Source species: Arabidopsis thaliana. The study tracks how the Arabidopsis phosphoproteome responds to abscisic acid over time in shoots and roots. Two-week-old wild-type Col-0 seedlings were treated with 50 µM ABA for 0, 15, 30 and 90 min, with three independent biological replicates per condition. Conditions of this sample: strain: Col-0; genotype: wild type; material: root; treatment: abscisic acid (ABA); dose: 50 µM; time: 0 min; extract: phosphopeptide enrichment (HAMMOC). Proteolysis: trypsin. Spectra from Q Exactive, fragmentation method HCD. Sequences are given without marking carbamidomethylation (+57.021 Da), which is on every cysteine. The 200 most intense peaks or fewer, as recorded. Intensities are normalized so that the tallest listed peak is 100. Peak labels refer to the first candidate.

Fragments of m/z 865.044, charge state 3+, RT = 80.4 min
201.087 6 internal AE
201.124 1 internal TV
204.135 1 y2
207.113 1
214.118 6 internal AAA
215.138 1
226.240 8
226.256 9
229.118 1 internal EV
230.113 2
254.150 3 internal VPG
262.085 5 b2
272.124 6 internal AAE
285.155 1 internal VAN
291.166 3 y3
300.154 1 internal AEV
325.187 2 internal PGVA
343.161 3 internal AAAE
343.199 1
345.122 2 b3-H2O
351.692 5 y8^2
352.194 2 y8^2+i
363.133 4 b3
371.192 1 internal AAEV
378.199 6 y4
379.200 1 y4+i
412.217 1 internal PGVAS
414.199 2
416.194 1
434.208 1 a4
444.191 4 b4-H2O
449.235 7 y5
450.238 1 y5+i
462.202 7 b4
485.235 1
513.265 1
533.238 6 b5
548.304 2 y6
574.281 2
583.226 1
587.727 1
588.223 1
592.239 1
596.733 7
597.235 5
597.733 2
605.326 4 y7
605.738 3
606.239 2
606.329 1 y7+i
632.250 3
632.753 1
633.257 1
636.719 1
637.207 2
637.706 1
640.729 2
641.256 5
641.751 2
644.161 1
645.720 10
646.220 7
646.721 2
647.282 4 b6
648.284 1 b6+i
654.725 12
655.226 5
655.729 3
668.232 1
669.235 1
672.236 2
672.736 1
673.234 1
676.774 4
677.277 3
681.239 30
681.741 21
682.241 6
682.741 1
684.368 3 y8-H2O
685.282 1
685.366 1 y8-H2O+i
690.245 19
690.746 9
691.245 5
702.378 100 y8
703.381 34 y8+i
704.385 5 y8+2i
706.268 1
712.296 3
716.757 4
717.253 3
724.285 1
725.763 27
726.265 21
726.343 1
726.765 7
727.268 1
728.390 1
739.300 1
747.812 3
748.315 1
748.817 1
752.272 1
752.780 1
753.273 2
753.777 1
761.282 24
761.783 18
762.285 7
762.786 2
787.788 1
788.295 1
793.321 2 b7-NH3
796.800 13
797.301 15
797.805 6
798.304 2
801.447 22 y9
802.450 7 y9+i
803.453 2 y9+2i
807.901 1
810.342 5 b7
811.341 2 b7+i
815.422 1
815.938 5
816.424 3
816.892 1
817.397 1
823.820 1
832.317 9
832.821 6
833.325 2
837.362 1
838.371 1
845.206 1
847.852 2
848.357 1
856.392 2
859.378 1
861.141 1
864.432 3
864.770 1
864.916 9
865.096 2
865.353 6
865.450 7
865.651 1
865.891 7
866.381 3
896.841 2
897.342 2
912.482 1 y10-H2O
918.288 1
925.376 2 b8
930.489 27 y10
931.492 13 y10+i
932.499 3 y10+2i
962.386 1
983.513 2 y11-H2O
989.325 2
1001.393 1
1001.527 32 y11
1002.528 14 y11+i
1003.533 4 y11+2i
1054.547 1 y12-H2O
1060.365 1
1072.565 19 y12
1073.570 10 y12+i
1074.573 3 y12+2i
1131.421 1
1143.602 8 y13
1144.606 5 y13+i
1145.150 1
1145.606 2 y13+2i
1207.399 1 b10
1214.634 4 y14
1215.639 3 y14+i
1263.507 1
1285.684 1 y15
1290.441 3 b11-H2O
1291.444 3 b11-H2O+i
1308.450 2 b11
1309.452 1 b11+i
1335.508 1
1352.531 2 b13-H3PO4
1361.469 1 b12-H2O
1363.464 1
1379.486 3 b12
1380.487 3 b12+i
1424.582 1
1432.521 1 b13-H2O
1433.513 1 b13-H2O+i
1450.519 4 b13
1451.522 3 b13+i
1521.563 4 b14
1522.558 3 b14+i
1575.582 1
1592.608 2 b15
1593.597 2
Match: M(+15.99)NTVANYDS(+79.97)DTAAAAAEVPGVASSGK
Probability: 0.98
Mods: oxidation on M1 and phosphorylation on S9 | Molecular formula: C103H166N29O45PS | Theoretical neutral mass: 2592.1051 Da | Matched intensity: 49% | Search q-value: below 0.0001 | Source protein: DNA polymerase V family (MSJ1.26, Q9FGF4) | Species: Arabidopsis thaliana | Precursor neutral mass: 2592.110 Da | Residues whose order the peaks leave open: M1-N2, S9-D10, G25-K26